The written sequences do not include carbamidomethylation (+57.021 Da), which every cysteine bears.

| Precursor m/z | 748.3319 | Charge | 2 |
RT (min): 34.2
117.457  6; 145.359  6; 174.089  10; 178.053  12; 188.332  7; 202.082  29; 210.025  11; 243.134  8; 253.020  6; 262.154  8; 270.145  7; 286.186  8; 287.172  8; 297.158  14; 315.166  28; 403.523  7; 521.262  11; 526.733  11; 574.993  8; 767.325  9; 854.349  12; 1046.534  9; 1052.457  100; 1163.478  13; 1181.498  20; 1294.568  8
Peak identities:
- y5, 521.262
- y7, 767.325
- y8, 854.349
- y10, 1052.457
- y10++, 526.733
- y11, 1181.498
- b2, 202.082
- b3, 315.166
- y11-H2O, 1163.478
- b3-H2O, 297.158
- a2, 174.089
- a3, 287.172
- LE internal, 243.134
Putative IDs:
* NSLEPTSDMSEGTK 90%
Molecular formula: C59H98N16O27S | Theoretical neutral mass: 1494.6508 Da | Precursor mass error: -1.0 ppm | Bonds covered: 6 of 13 | Observed mass: 1494.649 Da | Residues whose order the peaks leave open: N1-S2, P5-T6, D8-M9, S10-K14

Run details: The proteins were cleaved with trypsin. MS instrument: Q Exactive | fragmentation: HCD.